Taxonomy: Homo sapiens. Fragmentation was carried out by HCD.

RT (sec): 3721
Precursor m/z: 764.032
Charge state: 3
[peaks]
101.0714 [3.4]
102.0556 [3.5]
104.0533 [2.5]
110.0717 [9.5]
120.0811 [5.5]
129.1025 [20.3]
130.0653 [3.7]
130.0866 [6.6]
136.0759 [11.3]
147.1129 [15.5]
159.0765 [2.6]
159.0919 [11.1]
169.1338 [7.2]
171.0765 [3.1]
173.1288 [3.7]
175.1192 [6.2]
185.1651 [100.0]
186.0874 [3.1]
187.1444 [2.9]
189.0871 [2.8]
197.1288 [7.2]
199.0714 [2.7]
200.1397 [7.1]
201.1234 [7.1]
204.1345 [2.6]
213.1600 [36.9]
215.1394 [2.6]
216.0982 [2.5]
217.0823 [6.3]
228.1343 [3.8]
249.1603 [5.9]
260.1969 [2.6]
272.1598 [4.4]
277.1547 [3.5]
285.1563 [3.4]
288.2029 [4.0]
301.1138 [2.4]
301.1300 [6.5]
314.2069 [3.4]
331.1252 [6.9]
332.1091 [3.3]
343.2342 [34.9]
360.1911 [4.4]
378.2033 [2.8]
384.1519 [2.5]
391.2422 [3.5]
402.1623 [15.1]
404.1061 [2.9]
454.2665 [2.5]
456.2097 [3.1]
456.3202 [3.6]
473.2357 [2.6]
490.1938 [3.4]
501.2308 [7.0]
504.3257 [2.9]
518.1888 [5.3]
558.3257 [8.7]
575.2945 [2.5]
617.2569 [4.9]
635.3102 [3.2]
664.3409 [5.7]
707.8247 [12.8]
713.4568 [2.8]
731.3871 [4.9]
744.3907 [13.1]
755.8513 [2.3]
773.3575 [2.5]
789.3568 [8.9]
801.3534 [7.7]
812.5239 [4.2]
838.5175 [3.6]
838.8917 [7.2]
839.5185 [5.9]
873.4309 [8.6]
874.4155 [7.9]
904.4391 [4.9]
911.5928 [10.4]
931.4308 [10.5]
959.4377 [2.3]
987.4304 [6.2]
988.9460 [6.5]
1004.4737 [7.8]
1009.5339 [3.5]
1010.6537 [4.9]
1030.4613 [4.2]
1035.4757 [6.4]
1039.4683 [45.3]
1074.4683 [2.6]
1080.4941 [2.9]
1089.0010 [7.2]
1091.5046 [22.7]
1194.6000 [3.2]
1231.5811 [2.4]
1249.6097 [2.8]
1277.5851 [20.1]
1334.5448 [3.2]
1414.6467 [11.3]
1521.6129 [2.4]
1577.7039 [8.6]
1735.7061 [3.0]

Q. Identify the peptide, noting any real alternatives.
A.
  LVTDNAVYHWSMEGESQPVK 99%

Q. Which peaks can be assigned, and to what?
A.
m/z 185.17: a2
m/z 1039.47: y18++
m/z 213.16: b2
m/z 343.23: y3
m/z 1091.50: y10
m/z 129.10: y1-H2O
m/z 1277.59: y11
m/z 147.11: y1
m/z 402.16: internal-TDNA
m/z 744.39: y7
m/z 707.82: y12++
m/z 1414.65: y12
m/z 136.08: Y immonium
m/z 159.09: W immonium
m/z 931.43: y16++
m/z 110.07: H immonium
m/z 789.36: y13++
m/z 558.33: y5
m/z 1577.70: y13
m/z 873.43: y8
m/z 874.42: y15++
m/z 1004.47: y9
m/z 838.89: y14++
m/z 169.13: internal-PV-CO
m/z 197.13: internal-PV
m/z 1089.00: y19++
m/z 201.12: internal-VT
m/z 331.13: internal-TDN
m/z 130.09: y1-NH3
m/z 988.95: y17++
m/z 301.13: internal-YH
m/z 217.08: internal-TD
m/z 1030.46: y18-H2O++
m/z 173.13: internal-VT-CO
m/z 102.06: E immonium
m/z 285.16: internal-NAV
m/z 314.21: b3
m/z 101.07: Q immonium
m/z 186.09: internal-NA
m/z 1080.49: y19-NH3++
m/z 189.09: internal-TD-CO
m/z 199.07: internal-TD-H2O
m/z 1074.47: y10-NH3
m/z 104.05: M immonium
m/z 216.10: internal-SQ
m/z 454.27: y4-NH3
m/z 301.11: internal-DNA

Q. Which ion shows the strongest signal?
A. The signal at m/z 185.1651 is annotated a2: the first 2 residues (LV), charge 1+, minus CO.

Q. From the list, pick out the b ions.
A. b2 and b3.

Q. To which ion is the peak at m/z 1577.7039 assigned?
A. The ion observed at m/z 1577.7039 is y13. It represents the last 13 residues (YHWSMEGESQPVK), charge 1+.